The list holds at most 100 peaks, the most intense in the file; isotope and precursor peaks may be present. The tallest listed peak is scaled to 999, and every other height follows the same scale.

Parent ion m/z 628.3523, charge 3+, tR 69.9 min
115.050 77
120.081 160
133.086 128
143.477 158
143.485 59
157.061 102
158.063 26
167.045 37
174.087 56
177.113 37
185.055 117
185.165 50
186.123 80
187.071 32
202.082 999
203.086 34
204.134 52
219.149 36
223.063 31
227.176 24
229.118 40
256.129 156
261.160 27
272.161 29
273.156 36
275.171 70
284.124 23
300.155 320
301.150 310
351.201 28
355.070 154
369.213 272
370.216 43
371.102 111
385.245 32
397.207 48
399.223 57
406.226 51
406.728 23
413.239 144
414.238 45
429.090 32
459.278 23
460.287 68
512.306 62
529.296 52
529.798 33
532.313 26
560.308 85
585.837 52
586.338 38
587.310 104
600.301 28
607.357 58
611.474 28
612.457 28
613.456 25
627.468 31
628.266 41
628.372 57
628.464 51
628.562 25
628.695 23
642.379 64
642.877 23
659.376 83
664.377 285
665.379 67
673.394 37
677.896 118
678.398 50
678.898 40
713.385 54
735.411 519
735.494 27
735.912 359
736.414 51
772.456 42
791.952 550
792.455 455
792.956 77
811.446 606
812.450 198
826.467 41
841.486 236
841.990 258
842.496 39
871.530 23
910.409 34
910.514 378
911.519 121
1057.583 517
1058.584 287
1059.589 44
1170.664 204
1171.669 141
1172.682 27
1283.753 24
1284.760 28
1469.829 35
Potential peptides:
1) SNVIDALLFVFGFK[Carbamidomethyl]AGK (strong, 90%)
Chemical formula: C90H139N21O23 | Precursor error: -0.1 ppm | Explained intensity: 78% | Bond coverage: 14 of 16 | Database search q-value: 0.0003 | From protein: Chromosome condensation protein dpy-27 (dpy-27, P48996) | Measured neutral mass: 1882.035 Da
Fragment matches: y2 204.134 | y3 275.171 | y4 460.287 | y5 607.357 | y6 664.377 | y7 811.446 | y7^2 406.226 | y8 910.514 | y9 1057.583 | y9^2 529.296 | y10 1170.664 | y10^2 585.837 | y11 1283.753 | y11^2 642.379 | y12^2 677.896 | y13^2 735.411 | y14^2 791.952 | y15^2 841.486 | b2 202.082 | b3 301.150 | b6 600.301 | b7 713.385 | b8 826.467 | y2-18 186.123 | b2-17 185.055 | b3-17 284.124 | b4-17 397.207 | a2 174.087 | a3 273.156 | int DA 187.071 | int LL 227.176 | int ID 229.118 | int LF 261.160 | int IDA 300.155 | int VIDA 399.223 | int IDAL 413.239 | immonium F 120.081 | b2 M+1 203.086 | y7^2 M+1 406.728 | int IDAL M+1 414.238 | y9^2 M+1 529.798 | y10^2 M+1 586.338 | y11^2 M+1 642.877 | y6 M+1 665.379 | y12^2 M+1 678.398 | y12^2 M+2 678.898 | y13^2 M+1 735.912 | y13^2 M+2 736.414 | y14^2 M+1 792.455 | y14^2 M+2 792.956 | y7 M+1 812.450 | y15^2 M+1 841.990 | y15^2 M+2 842.496 | y8 M+1 911.519 | y9 M+1 1058.584 | y9 M+2 1059.589 | y10 M+1 1171.669 | y10 M+2 1172.682 | y11 M+1 1284.760

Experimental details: Organism: Caenorhabditis elegans. The sample: treatment: BS3 cross-linking; dose: 0.5 mM BS3; extract: in-gel trypsin digest of cross-linked bands. Enzyme used for proteolysis: trypsin. MS used: Orbitrap Ascend.